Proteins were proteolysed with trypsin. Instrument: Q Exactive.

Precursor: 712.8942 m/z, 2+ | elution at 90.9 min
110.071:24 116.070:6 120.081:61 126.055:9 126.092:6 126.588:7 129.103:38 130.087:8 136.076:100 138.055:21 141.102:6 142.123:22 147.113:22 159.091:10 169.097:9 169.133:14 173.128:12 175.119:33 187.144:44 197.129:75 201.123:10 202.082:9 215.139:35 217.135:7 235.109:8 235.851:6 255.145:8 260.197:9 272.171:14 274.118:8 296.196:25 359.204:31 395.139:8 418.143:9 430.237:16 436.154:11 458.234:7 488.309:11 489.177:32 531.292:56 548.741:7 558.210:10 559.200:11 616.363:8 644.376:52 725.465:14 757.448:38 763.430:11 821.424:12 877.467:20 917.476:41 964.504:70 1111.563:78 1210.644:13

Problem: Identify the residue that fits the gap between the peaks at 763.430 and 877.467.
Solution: The two peaks differ by 114.037; this matches asparagine (N), residue mass 114.043.

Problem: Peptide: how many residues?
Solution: 12 residues in total.

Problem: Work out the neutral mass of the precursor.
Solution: 1423.774 Da, calculated as (m/z − 1.00728) × 2.

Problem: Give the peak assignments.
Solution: 1111.563 [y(9)] | 197.129 [b(2)-H2O] | 964.504 [y(8)] | 120.081 [imm. F] | 187.144 [a(2)] | 129.103 [y(1)-H2O] | 215.139 [b(2)] | 296.196 [b(3)-H2O] | 147.113 [y(1)] | 877.467 [y(7)] | 430.237 [y(7)-H2O++] | 1210.644 [y(10)] | 173.128 [int(TV-CO)] | 763.430 [y(6)] | 488.309 [y(4)] | 201.123 [int(TV)] | 202.082 [int(SN)] | 260.197 [y(2)] | 235.109 [int(FS)] | 130.087 [y(1)-NH3] | 616.363 [y(5)]

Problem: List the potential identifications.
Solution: ITVFSNFQDLLK - 0.99

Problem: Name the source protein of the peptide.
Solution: Multidrug resistance-associated protein 4 (LOC551061, A0A7M7GZ64), residues 684 to 695.

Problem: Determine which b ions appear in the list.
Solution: b2.

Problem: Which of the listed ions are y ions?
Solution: y1, y2, y4, y5, y6, y7, y8, y9 and y10.